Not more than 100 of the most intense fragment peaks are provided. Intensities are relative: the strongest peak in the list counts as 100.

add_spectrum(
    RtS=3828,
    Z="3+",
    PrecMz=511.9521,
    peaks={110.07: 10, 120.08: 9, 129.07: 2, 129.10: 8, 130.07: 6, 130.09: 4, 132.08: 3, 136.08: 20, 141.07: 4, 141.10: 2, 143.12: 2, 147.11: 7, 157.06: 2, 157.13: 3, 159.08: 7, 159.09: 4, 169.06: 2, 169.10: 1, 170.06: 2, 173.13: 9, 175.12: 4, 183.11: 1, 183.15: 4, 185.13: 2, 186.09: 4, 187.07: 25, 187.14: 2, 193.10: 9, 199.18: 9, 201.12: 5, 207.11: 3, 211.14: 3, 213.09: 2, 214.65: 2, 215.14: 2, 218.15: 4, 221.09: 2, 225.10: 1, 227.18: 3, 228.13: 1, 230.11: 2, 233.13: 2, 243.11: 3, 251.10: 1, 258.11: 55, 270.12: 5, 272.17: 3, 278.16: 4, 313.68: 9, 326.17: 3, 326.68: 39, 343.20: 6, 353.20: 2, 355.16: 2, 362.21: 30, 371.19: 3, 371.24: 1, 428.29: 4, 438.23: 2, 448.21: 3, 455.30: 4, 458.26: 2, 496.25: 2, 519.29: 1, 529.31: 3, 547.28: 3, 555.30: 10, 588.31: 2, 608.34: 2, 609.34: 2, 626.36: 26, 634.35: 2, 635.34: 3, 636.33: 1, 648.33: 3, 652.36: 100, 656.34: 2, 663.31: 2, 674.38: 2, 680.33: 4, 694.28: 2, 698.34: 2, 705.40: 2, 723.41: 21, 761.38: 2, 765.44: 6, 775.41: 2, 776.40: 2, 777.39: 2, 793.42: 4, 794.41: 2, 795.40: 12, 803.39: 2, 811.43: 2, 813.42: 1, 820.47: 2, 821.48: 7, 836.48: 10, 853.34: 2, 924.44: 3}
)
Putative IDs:
1. GQGLTGPSLPPGTPVR 0.99
Mods: none | Theoretical neutral mass: 1532.8311 Da | Precursor mass error: +2.2 ppm | Matched intensity: 21% | Bonds covered: 8 of 15 | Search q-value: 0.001 | Source protein: Peroxisomal bifunctional enzyme (Ehhadh, P07896) | Position in protein: 535-550 | Order not fixed by the main ion series: G1-Q2, L4-S8, G12-T13, P14-V15
Identified fragments: 169.06 (b2-17), 175.12 (y1), 186.09 (b2), 225.10 (b3-18), 228.13 (y4-17(2+)), 243.11 (b3), 313.68 (y6(2+)), 353.20 (y7-18(2+)), 362.21 (y7(2+)), 371.24 (y3), 496.25 (b6-18), 529.31 (y5), 608.34 (y6-18), 609.34 (y6-17), 626.36 (y6), 680.33 (b8-18), 698.34 (b8), 705.40 (y7-18), 723.41 (y7), 793.42 (b9-18), 794.41 (b9-17), 811.43 (b9)
Further peaks fit a co-eluting peptide: GEALPPWPR (2+), giving 187.07 (b2), 258.11 (b3), 272.17 (y2), 371.19 (b4), 555.30 (y4), 652.36 (y5), 765.44 (y6), 836.48 (y7)

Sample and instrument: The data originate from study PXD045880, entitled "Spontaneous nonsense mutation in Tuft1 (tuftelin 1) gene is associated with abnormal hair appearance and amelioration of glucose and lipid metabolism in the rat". The sample derives from Rattus norvegicus. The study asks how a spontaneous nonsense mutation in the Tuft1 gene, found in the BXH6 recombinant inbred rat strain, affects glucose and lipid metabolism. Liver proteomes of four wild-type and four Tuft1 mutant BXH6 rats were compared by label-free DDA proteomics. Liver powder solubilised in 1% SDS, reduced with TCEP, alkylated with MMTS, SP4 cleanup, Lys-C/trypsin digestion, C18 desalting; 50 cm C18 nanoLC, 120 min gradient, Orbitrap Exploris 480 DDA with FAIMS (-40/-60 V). Conditions of this sample: strain: BXH6 recombinant inbred; material: liver; genotype: Tuft1 nonsense mutant. Enzymatic digestion was performed using trypsin. The spectra come from Orbitrap Exploris 480, and fragmentation was by HCD.